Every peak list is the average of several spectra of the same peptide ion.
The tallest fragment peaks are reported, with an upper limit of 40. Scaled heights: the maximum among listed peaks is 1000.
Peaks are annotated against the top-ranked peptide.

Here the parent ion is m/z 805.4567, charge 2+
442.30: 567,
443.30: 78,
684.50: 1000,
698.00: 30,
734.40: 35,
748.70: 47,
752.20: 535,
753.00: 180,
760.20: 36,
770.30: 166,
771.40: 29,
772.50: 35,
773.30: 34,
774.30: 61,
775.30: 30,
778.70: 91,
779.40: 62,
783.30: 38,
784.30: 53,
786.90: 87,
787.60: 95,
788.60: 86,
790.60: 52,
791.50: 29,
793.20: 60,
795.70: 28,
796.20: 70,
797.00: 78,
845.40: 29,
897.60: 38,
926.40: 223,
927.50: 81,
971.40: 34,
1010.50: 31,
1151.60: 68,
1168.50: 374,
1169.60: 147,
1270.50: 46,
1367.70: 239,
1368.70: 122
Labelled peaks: 442.30: y4, 443.30: y4+i, 684.50: y12²⁺, 784.30: y7, 897.60: y8, 1010.50: y9, 1151.60: b10-NH3, 1168.50: b10, 1169.60: b10+i, 1270.50: y11, 1367.70: y12, 1368.70: y12+i
Top hit: NKPPYILNLDPAVR
Confidence: 99%
Mods: none
Calculated mass: 1608.8988 Da
Intensity explained: 54%
Source protein: GPN-loop GTPase 1 (SPBC119.15, O42906)

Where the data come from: Sample source (organism): Schizosaccharomyces pombe. Method used for fragmentation: CID. Fragment tolerance: 0.5 m/z.